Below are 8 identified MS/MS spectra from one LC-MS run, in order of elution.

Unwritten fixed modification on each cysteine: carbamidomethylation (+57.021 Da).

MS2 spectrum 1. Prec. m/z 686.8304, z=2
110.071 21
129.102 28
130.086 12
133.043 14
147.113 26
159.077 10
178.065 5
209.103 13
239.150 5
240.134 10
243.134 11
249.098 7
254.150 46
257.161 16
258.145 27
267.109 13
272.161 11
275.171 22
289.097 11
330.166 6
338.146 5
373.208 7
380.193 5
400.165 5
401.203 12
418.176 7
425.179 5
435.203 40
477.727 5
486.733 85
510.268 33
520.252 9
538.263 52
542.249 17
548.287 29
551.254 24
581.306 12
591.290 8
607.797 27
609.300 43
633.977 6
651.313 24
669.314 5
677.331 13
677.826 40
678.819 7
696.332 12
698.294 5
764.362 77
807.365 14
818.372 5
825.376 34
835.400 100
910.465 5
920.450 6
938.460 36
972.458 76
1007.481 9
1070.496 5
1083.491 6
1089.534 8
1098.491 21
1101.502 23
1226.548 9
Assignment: ASLEHASELCQK
Est. probability: 0.99
PTMs: only the fixed ones; Monoisotopic mass: 1371.6453 Da; Share of listed intensity explained: 95%
Annotation:
110.071 21 Imm-H
129.102 28 y1-H2O+
130.086 12 y1-NH3+
133.043 14 Imm-C(cam)
147.113 26 y1+
159.077 10 b2+
178.065 5 ?
209.103 13 int HA
239.150 5 ?
240.134 10 ?
243.134 11 int LE
249.098 7 int EH-H2O
254.150 46 b3-H2O+
257.161 16 y2-H2O+
258.145 27 y2-NH3+
267.109 13 int EH
272.161 11 b3+
275.171 22 y2+
289.097 11 int CQ
330.166 6 int SLE
338.146 5 int EHA
373.208 7 a4+
380.193 5 int LEH
400.165 5 ?
401.203 12 b4+
418.176 7 y3-NH3+
425.179 5 int EHAS
435.203 40 y3+
477.727 5 y8-H2O++
486.733 85 y8++
510.268 33 a5+
520.252 9 b5-H2O+
538.263 52 b5+
542.249 17 y9-H2O++
548.287 29 y4+
551.254 24 y9++
581.306 12 a6+
591.290 8 b6-H2O+
607.797 27 y10++
609.300 43 b6+
633.977 6 ?
651.313 24 y11++
669.314 5 ?
677.331 13 y5+
677.826 40 prec-H2O++
678.819 7 ?
696.332 12 b7+
698.294 5 ?
764.362 77 y6+
807.365 14 b8-H2O+
818.372 5 y7-NH3+
825.376 34 b8+
835.400 100 y7+
910.465 5 a9+
920.450 6 b9-H2O+
938.460 36 b9+
972.458 76 y8+
1007.481 9 ?
1070.496 5 a10+
1083.491 6 y9-H2O+
1089.534 8 ?
1098.491 21 b10+
1101.502 23 y9+
1226.548 9 b11+

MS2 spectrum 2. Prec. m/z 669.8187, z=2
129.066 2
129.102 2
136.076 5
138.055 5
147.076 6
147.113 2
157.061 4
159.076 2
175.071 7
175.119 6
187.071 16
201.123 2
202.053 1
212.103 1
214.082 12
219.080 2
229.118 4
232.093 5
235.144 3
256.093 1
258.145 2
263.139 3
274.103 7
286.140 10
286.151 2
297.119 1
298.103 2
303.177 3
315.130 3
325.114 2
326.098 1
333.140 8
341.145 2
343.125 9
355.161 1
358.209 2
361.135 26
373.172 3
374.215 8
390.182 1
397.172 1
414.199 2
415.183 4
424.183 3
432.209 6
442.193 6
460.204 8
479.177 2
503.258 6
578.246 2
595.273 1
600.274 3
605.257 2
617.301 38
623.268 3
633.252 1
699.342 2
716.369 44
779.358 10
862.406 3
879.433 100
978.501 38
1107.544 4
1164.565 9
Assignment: SSGEVYVNEAQR
Est. probability: 0.99
PTMs: none; Monoisotopic mass: 1337.6212 Da; Share of listed intensity explained: 89%
Annotation:
129.066 2 ?
129.102 2 ?
136.076 5 Imm-Y
138.055 5 ?
147.076 6 a2+
147.113 2 ?
157.061 4 b2-H2O+
159.076 2 int GE-CO
175.071 7 b2+
175.119 6 y1+
187.071 16 int GE
201.123 2 int EV-CO
202.053 1 ?
212.103 1 ?
214.082 12 b3-H2O+
219.080 2 ?
229.118 4 int EV
232.093 5 b3+
235.144 3 int VY-CO
256.093 1 int SGE-H2O
258.145 2 ?
263.139 3 int VY
274.103 7 int SGE
286.140 10 int GEV
286.151 2 y2-NH3+
297.119 1 int NEA-H2O
298.103 2 ?
303.177 3 y2+
315.130 3 int NEA
325.114 2 ?
326.098 1 ?
333.140 8 a4+
341.145 2 ?
343.125 9 b4-H2O+
355.161 1 ?
358.209 2 ?
361.135 26 b4+
373.172 3 int SGEV
374.215 8 y3+
390.182 1 ?
397.172 1 ?
414.199 2 int VNEA
415.183 4 ?
424.183 3 ?
432.209 6 a5+
442.193 6 b5-H2O+
460.204 8 b5+
479.177 2 ?
503.258 6 y4+
578.246 2 ?
595.273 1 a6+
600.274 3 y5-NH3+
605.257 2 b6-H2O+
617.301 38 y5+
623.268 3 b6+
633.252 1 ?
699.342 2 y6-NH3+
716.369 44 y6+
779.358 10 ?
862.406 3 y7-NH3+
879.433 100 y7+
978.501 38 y8+
1107.544 4 y9+
1164.565 9 y10+

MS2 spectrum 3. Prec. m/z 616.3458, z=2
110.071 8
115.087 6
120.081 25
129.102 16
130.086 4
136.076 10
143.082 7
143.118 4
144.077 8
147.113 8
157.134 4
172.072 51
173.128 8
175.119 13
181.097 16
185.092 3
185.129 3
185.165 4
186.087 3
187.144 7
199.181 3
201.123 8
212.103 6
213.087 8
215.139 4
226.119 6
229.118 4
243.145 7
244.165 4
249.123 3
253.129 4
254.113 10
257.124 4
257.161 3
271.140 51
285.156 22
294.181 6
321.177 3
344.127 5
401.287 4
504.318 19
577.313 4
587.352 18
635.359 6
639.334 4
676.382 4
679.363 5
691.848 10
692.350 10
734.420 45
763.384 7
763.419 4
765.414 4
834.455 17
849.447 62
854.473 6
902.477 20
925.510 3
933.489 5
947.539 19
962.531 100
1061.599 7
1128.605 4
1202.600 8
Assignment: NGLLAQMPLFK
Est. probability: 0.99
PTMs: none; Monoisotopic mass: 1230.6795 Da; Share of listed intensity explained: 27%
Annotation:
110.071 8 ?
115.087 6 ?
120.081 25 Imm-F
129.102 16 y1-H2O+
130.086 4 y1-NH3+
136.076 10 ?
143.082 7 ?
143.118 4 ?
144.077 8 a2+
147.113 8 y1+
157.134 4 ?
172.072 51 b2+
173.128 8 ?
175.119 13 ?
181.097 16 ?
185.092 3 ?
185.129 3 ?
185.165 4 ?
186.087 3 ?
187.144 7 ?
199.181 3 ?
201.123 8 ?
212.103 6 ?
213.087 8 ?
215.139 4 ?
226.119 6 ?
229.118 4 ?
243.145 7 ?
244.165 4 ?
249.123 3 ?
253.129 4 ?
254.113 10 ?
257.124 4 ?
257.161 3 a3+
271.140 51 ?
285.156 22 b3+
294.181 6 y2+
321.177 3 ?
344.127 5 ?
401.287 4 ?
504.318 19 y4+
577.313 4 ?
587.352 18 ?
635.359 6 y5+
639.334 4 ?
676.382 4 ?
679.363 5 ?
691.848 10 ?
692.350 10 ?
734.420 45 ?
763.384 7 ?
763.419 4 y6+
765.414 4 ?
834.455 17 y7+
849.447 62 ?
854.473 6 ?
902.477 20 ?
925.510 3 ?
933.489 5 ?
947.539 19 y8+
962.531 100 ?
1061.599 7 ?
1128.605 4 ?
1202.600 8 ?
Likely interfering peptide: NGVIDFGELIR [z=2] - y1+ 175.119, b3+ 271.140, y3+ 401.287, y5+ 587.352, y6+ 734.420, y7+ 849.447, y8+ 962.531, y9+ 1061.599

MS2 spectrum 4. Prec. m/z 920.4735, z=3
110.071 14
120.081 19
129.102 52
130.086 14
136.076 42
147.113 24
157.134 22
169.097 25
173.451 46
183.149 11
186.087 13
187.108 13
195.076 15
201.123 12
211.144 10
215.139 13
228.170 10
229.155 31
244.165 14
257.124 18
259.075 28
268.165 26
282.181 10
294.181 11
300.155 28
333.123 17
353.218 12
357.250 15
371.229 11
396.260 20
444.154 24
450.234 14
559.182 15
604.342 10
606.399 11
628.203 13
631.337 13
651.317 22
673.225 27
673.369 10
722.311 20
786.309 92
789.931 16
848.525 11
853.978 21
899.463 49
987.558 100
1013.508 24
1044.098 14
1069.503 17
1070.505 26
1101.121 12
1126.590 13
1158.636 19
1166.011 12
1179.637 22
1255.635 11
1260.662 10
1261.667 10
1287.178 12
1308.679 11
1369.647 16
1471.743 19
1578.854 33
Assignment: (-17.03)-QM(+15.99)GQDNLPAVKPILEINPEHEIFK
Est. probability: 0.99
PTMs: cyclisation to pyroglutamate on the N-terminus and oxidation on M2; Monoisotopic mass: 2758.4000 Da; Share of listed intensity explained: 63%
Annotation:
110.071 14 Imm-H
120.081 19 Imm-F
129.102 52 y1-H2O+
130.086 14 y1-NH3+
136.076 42 ?
147.113 24 y1+
157.134 22 ?
169.097 25 int PA
173.451 46 ?
183.149 11 int LP-CO
186.087 13 int GQ
187.108 13 ?
195.076 15 b2-CH4SO+
201.123 12 ?
211.144 10 int LP
215.139 13 ?
228.170 10 int VK
229.155 31 ?
244.165 14 ?
257.124 18 ?
259.075 28 b2+
268.165 26 int PAV
282.181 10 int LPA
294.181 11 y2+
300.155 28 ?
333.123 17 int M(+15.99)GQ
353.218 12 ?
357.250 15 ?
371.229 11 ?
396.260 20 int PAVK
444.154 24 b4+
450.234 14 y7++
559.182 15 b5+
604.342 10 ?
606.399 11 int PAVKPI
628.203 13 ?
631.337 13 ?
651.317 22 ?
673.225 27 b6+
673.369 10 y5+
722.311 20 b7-CH4SO+
786.309 92 b7+
789.931 16 y13++
848.525 11 ?
853.978 21 y14++
899.463 49 y7+
987.558 100 y17++
1013.508 24 y8+
1044.098 14 y18++
1069.503 17 ?
1070.505 26 ?
1101.121 12 y19++
1126.590 13 y9+
1158.636 19 y20++
1166.011 12 ?
1179.637 22 ?
1255.635 11 y10+
1260.662 10 ?
1261.667 10 ?
1287.178 12 ?
1308.679 11 ?
1369.647 16 ?
1471.743 19 ?
1578.854 33 y13+

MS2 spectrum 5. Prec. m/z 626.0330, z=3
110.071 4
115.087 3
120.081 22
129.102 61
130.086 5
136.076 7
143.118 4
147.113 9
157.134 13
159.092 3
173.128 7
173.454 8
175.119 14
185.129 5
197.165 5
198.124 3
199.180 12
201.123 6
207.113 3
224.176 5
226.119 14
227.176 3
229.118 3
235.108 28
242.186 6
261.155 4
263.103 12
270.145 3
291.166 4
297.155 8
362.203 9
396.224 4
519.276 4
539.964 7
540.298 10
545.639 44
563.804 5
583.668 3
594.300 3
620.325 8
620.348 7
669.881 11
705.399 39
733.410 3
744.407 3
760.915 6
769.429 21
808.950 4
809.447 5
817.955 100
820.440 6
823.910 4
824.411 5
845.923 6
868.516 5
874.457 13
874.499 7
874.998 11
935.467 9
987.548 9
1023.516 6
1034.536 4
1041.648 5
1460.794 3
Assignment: KLPQAVISIFVSRFDR
Est. probability: 0.99
PTMs: none; Monoisotopic mass: 1875.0731 Da; Share of listed intensity explained: 48%
Annotation:
110.071 4 ?
115.087 3 ?
120.081 22 Imm-F
129.102 61 ?
130.086 5 ?
136.076 7 ?
143.118 4 ?
147.113 9 ?
157.134 13 ?
159.092 3 ?
173.128 7 ?
173.454 8 ?
175.119 14 y1+
185.129 5 ?
197.165 5 ?
198.124 3 ?
199.180 12 ?
201.123 6 ?
207.113 3 ?
224.176 5 b2-H2O+
226.119 14 ?
227.176 3 ?
229.118 3 ?
235.108 28 ?
242.186 6 b2+
261.155 4 b5-NH3++
263.103 12 ?
270.145 3 ?
291.166 4 ?
297.155 8 int PQA
362.203 9 ?
396.224 4 int PQAV
519.276 4 ?
539.964 7 ?
540.298 10 ?
545.639 44 y14+++
563.804 5 y9++
583.668 3 ?
594.300 3 ?
620.325 8 ?
620.348 7 y10++
669.881 11 y11++
705.399 39 y12++
733.410 3 ?
744.407 3 ?
760.915 6 y13-NH3++
769.429 21 y13++
808.950 4 y14-H2O++
809.447 5 y14-NH3++
817.955 100 y14++
820.440 6 ?
823.910 4 ?
824.411 5 ?
845.923 6 ?
868.516 5 ?
874.457 13 ?
874.499 7 y15++
874.998 11 y15++ M+1
935.467 9 ?
987.548 9 ?
1023.516 6 ?
1034.536 4 ?
1041.648 5 ?
1460.794 3 ?

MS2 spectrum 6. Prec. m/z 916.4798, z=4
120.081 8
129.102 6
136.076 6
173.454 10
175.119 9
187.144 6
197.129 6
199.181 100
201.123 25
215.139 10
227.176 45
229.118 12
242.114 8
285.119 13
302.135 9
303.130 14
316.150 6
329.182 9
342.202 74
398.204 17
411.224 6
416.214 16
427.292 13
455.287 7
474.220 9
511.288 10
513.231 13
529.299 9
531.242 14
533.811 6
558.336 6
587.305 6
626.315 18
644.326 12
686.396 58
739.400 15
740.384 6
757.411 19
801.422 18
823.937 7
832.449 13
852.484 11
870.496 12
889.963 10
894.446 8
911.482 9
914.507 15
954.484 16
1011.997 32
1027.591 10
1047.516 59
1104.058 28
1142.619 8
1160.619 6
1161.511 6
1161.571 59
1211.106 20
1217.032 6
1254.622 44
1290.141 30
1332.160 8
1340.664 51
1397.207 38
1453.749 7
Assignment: IIDISNTIITASVDIADEDQGHAKDILDGAINGVR
Est. probability: 0.99
PTMs: none; Monoisotopic mass: 3661.8799 Da; Share of listed intensity explained: 84%
Annotation:
120.081 8 ?
129.102 6 ?
136.076 6 ?
173.454 10 ?
175.119 9 y1+
187.144 6 int TI-CO
197.129 6 int TI-H2O
199.181 100 a2+
201.123 25 int IS
215.139 10 int TI
227.176 45 b2+
229.118 12 int ID
242.114 8 ?
285.119 13 int SNT-H2O
302.135 9 int SVD
303.130 14 int SNT
316.150 6 int DIS
329.182 9 int NTI
342.202 74 b3+
398.204 17 ?
411.224 6 ?
416.214 16 int ISNT
427.292 13 a4+
455.287 7 b4+
474.220 9 ?
511.288 10 ?
513.231 13 ?
529.299 9 ?
531.242 14 ?
533.811 6 ?
558.336 6 y5+
587.305 6 ?
626.315 18 ?
644.326 12 ?
686.396 58 y7+
739.400 15 b7-H2O+
740.384 6 b7-NH3+
757.411 19 b7+
801.422 18 y8+
823.937 7 y16-NH3++
832.449 13 y16++
852.484 11 b8-H2O+
870.496 12 b8+
889.963 10 y17++
894.446 8 ?
911.482 9 ?
914.507 15 y9+
954.484 16 y18++
1011.997 32 y19++
1027.591 10 y10+
1047.516 59 y20++
1104.058 28 y21++
1142.619 8 y11+
1160.619 6 ?
1161.511 6 ?
1161.571 59 b22++
1211.106 20 y23++
1217.032 6 ?
1254.622 44 y24++
1290.141 30 y25++
1332.160 8 y26-NH3++
1340.664 51 y26++
1397.207 38 y27++
1453.749 7 y28++

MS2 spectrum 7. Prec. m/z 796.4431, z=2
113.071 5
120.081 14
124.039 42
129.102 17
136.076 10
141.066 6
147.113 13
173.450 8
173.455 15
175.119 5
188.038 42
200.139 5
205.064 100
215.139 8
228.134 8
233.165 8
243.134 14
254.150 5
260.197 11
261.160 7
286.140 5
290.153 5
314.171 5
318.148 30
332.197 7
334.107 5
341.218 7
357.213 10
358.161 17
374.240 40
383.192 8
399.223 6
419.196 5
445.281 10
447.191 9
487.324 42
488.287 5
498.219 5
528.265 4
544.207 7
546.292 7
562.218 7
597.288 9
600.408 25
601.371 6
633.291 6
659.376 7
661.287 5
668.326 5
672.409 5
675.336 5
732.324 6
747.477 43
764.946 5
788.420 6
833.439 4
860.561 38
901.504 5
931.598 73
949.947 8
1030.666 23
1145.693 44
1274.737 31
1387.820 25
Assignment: GM(+15.99)LEDVALFIINLK
Est. probability: 0.99
PTMs: oxidation on M2; Monoisotopic mass: 1590.8691 Da; Share of listed intensity explained: 80%
Annotation:
113.071 5 ?
120.081 14 Imm-F
124.039 42 ?
129.102 17 y1-H2O+
136.076 10 ?
141.066 6 b2-CH4SO+
147.113 13 y1+
173.450 8 ?
173.455 15 ?
175.119 5 ?
188.038 42 ?
200.139 5 int IN-CO
205.064 100 b2+
215.139 8 int LE-CO
228.134 8 int IN
233.165 8 int LF-CO
243.134 14 int LE
254.150 5 b3-CH4SO+
260.197 11 y2+
261.160 7 int LF
286.140 5 int DVA
290.153 5 a3+
314.171 5 ?
318.148 30 b3+
332.197 7 int ALF
334.107 5 ?
341.218 7 int IIN
357.213 10 y3-NH3+
358.161 17 int LED
374.240 40 y3+
383.192 8 b4-CH4SO+
399.223 6 int DVAL
419.196 5 a4+
445.281 10 int ALFI
447.191 9 b4+
487.324 42 y4+
488.287 5 int FIIN
498.219 5 b5-CH4SO+
528.265 4 ?
544.207 7 b5-H2O+
546.292 7 ?
562.218 7 b5+
597.288 9 b6-CH4SO+
600.408 25 y5+
601.371 6 ?
633.291 6 a6+
659.376 7 ?
661.287 5 b6+
668.326 5 b7-CH4SO+
672.409 5 ?
675.336 5 ?
732.324 6 b7+
747.477 43 y6+
764.946 5 ?
788.420 6 ?
833.439 4 ?
860.561 38 y7+
901.504 5 ?
931.598 73 y8+
949.947 8 ?
1030.666 23 y9+
1145.693 44 y10+
1274.737 31 y11+
1387.820 25 y12+

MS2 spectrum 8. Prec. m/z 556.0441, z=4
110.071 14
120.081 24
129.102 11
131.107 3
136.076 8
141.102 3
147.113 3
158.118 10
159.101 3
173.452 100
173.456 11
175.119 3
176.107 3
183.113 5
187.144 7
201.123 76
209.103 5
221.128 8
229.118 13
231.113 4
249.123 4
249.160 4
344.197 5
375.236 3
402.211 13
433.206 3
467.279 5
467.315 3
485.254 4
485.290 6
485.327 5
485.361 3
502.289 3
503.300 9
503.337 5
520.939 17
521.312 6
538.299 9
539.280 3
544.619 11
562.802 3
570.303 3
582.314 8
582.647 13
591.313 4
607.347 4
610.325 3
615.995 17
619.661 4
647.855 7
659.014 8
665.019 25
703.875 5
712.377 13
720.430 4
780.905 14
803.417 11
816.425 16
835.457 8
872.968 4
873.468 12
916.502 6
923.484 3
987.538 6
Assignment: DLFTLAHELGHAIHQYLSR
Est. probability: 0.99
PTMs: none; Monoisotopic mass: 2220.1440 Da; Share of listed intensity explained: 57%
Annotation:
110.071 14 Imm-H
120.081 24 Imm-F
129.102 11 ?
131.107 3 ?
136.076 8 Imm-Y
141.102 3 ?
147.113 3 ?
158.118 10 ?
159.101 3 ?
173.452 100 ?
173.456 11 ?
175.119 3 y1+
176.107 3 ?
183.113 5 ?
187.144 7 ?
201.123 76 a2+
209.103 5 int AH
221.128 8 int FT-CO
229.118 13 b2+
231.113 4 int FT-H2O
249.123 4 int FT
249.160 4 ?
344.197 5 ?
375.236 3 y3+
402.211 13 y6++
433.206 3 ?
467.279 5 ?
467.315 3 ?
485.254 4 ?
485.290 6 ?
485.327 5 ?
485.361 3 ?
502.289 3 ?
503.300 9 ?
503.337 5 ?
520.939 17 y13+++
521.312 6 ?
538.299 9 y4+
539.280 3 ?
544.619 11 y14+++
562.802 3 y9++
570.303 3 ?
582.314 8 y15+++
582.647 13 y15+++ M+1
591.313 4 y10++
607.347 4 ?
610.325 3 ?
615.995 17 y16+++
619.661 4 ?
647.855 7 y11++
659.014 8 ?
665.019 25 y17+++
703.875 5 ?
712.377 13 y12++
720.430 4 ?
780.905 14 y13++
803.417 11 y6+
816.425 16 y14++
835.457 8 ?
872.968 4 y15++
873.468 12 ?
916.502 6 y7+
923.484 3 y16++
987.538 6 y8+

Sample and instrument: Species listed for the study: Sulfurospirillum multivorans and Sulfurospirillum cavolei NBRC 109482. Cells lysed by bead mill; crude extract run briefly into SDS gel, band excised, reduced, alkylated, trypsin digested, ZipTip desalted; nano-LC C18 90 min gradient, Orbitrap Fusion DDA with HCD. Sample conditions: material: cells; extract: crude extract, short SDS gel cleanup. The digesting enzyme was trypsin. Instrument = Orbitrap Fusion; fragmentation = HCD.